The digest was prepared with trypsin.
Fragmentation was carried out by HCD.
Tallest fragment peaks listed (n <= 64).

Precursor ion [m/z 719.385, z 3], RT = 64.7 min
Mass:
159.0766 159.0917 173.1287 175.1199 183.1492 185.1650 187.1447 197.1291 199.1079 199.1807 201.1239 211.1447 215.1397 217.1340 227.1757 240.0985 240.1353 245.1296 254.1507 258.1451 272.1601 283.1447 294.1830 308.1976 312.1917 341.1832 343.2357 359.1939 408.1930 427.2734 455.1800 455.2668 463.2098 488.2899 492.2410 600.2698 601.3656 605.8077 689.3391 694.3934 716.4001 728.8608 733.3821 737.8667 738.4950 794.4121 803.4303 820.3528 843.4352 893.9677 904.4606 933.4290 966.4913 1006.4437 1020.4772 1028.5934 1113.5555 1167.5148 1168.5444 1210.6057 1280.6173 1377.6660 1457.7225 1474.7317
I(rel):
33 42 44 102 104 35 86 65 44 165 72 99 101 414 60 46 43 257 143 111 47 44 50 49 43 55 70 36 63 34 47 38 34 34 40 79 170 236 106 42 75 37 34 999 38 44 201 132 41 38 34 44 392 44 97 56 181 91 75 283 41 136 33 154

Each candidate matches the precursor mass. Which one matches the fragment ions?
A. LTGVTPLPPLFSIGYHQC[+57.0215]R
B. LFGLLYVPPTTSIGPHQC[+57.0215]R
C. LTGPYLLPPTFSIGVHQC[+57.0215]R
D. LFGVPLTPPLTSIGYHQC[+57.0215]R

It's A: LTGVTPLPPLFSIGYHQC[+57.0215]R.

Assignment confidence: secure, 99%
Identified fragments: y1 = 175.1199 | a2 = 187.1447 | b2-H2O = 197.1291 | b2 = 215.1397 | int TGV-H2O = 240.1353 | b3-H2O = 254.1507 | int TGV = 258.1451 | b3 = 272.1601 | int TPL-H2O = 294.1830 | int PLP = 308.1976 | int TPL = 312.1917 | int TGVT = 359.1939 | int PPLF = 455.2668 | y3 = 463.2098 | y4 = 600.2698 | y11++ = 689.3391 | y12-H2O++ = 728.8608 | y12++ = 737.8667 | y13++ = 794.4121 | y6 = 820.3528 | y7 = 933.4290 | y8 = 1020.4772 | y9 = 1167.5148 | y10 = 1280.6173 | y11 = 1377.6660 | y12-NH3 = 1457.7225 | y12 = 1474.7317